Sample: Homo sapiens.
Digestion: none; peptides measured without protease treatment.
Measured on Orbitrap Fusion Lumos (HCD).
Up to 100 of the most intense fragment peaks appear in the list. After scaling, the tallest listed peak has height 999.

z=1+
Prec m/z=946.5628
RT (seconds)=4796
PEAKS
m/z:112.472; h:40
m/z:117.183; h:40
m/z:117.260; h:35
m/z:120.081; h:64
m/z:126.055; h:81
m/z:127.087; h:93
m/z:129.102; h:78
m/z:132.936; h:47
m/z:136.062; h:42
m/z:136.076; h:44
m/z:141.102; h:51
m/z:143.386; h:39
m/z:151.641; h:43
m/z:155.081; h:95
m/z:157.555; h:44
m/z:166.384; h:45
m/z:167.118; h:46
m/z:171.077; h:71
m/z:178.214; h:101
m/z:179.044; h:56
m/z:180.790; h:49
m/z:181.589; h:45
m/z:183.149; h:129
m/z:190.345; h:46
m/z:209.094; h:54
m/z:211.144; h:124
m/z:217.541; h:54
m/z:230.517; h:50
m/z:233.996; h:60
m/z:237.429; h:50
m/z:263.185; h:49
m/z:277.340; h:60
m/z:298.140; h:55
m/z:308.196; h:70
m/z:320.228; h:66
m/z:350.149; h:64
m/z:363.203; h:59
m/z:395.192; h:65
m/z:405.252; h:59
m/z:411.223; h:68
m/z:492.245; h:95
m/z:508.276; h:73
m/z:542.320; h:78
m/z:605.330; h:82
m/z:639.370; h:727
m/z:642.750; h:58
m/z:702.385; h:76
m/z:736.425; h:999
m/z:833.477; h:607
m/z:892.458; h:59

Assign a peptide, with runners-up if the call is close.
{"LPPPPAELL": "firm"}

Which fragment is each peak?
m/z 542.320: y5
m/z 639.370: y6
m/z 736.425: y7
m/z 833.477: y8
m/z 211.144: b2
m/z 308.196: b3
m/z 405.252: b4
m/z 702.385: b7
m/z 183.149: a2
m/z 298.140: int(PAE)
m/z 363.203: int(PPPA)
m/z 395.192: int(PPAE)
m/z 411.223: int(PAEL)
m/z 492.245: int(PPPAE)
m/z 508.276: int(PPAEL)
m/z 605.330: int(PPPAEL)